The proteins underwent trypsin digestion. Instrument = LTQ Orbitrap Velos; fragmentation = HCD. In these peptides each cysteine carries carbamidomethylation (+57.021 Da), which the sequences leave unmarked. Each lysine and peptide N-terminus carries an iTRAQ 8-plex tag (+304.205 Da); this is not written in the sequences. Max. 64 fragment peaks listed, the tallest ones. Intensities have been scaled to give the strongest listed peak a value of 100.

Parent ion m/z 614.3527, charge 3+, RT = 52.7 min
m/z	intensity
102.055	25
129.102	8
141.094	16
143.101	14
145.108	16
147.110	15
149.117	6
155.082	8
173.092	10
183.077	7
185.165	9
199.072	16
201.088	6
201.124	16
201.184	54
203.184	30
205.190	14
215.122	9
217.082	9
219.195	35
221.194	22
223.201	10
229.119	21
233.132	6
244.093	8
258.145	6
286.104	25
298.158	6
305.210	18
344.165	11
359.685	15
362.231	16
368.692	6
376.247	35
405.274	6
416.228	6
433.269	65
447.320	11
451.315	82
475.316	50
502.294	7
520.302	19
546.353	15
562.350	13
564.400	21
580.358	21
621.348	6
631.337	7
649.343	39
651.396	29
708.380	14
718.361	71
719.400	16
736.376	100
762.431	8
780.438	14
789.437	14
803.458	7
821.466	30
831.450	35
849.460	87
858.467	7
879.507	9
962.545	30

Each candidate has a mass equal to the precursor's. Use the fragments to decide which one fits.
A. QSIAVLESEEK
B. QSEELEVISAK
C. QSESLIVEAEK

C - QSESLIVEAEK. Matched b and y fragment ions: 4 for A, 4 for B and 11 for C.

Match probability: 0.99
Fragment annotation: 451.315 (y(1)+ +K) | 580.358 (y(2)+ +E) | 651.396 (y(3)+ +A) | 780.438 (y(4)+ +E) | 879.507 (y(5)+ +V) | 433.269 (b(1)+ +Q) | 520.302 (b(2)+ +S) | 649.343 (b(3)+ +E) | 736.376 (b(4)+ +S) | 849.460 (b(5)+ +L) | 962.545 (b(6)+ +I) | 562.350 (y(2)-H2O+) | 762.431 (y(4)-H2O+) | 502.294 (b(2)-H2O+) | 631.337 (b(3)-H2O+) | 718.361 (b(4)-H2O+) | 831.450 (b(5)-H2O+) | 405.274 (a(1)+) | 621.348 (a(3)+) | 708.380 (a(4)+) | 821.466 (a(5)+) | 173.092 (int(EA-CO)) | 183.077 (int(EA-H2O)) | 199.072 (int(SE-H2O)) | 201.088 (int(EA)) | 201.124 (int(SL)) | 217.082 (int(SE)) | 229.119 (int(VE)) | 102.055 (imm(E)) | 305.210 (intact tag)